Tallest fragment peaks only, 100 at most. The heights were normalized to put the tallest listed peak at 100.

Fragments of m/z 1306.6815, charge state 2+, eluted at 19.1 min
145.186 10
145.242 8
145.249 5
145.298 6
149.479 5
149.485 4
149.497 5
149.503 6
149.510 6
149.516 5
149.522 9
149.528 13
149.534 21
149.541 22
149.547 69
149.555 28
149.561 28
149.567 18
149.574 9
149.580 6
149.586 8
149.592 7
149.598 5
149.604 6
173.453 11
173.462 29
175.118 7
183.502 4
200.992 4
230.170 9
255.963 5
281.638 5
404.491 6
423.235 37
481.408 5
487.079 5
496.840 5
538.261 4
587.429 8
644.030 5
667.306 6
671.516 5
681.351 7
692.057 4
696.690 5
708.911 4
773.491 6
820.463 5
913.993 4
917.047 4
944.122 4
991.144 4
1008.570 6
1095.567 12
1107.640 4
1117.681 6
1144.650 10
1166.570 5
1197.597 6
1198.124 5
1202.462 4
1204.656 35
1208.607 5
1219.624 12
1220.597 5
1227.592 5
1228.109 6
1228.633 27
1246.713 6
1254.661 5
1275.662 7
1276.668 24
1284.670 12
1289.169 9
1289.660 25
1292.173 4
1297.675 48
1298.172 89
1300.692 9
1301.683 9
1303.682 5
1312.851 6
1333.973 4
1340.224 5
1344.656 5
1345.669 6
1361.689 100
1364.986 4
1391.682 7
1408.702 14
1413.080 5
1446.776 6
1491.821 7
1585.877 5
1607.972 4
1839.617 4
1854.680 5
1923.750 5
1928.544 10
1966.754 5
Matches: {"[TMT6plex]-K[TMT6plex]GESQTDIEITREEDFTR": "probable, 90%"}
PTMs: a TMT 6/10/11-plex tag on the N-terminus and a TMT 6/10/11-plex tag on K1
Calculated monoisotopic mass: 2611.3495 Da
Mass error: -0.4 ppm
Matched intensity: 27%
Bonds covered: 8 of 17
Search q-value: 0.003
Protein's organism: Homo sapiens
Observed mass: 2611.348 Da
Order taken from the database: G2-E3, S4-D7, I8-E9, I10-E13, F16-T17
Identified fragments: 175.118 (y1), 423.235 (y3), 538.261 (y4), 667.306 (y5), 1166.570 (y9), 1408.702 (y11), 587.429 (b1), 773.491 (b3), 1204.656 (b7), 1446.776 (b9), 1095.567 (b15²⁺), 1219.624 (b17²⁺), 1391.682 (y11-NH3), 1297.675 (prec-H2O²⁺), 1298.172 (prec-NH3²⁺), 230.170 (tag ion)

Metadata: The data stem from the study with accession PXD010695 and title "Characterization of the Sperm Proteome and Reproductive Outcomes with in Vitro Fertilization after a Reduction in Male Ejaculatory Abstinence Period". Derived from Homo sapiens. Sample conditions: material: sperm from semen; clinical group: normal. For digestion, trypsin was used. MS instrument: Orbitrap Fusion | fragmentation: HCD.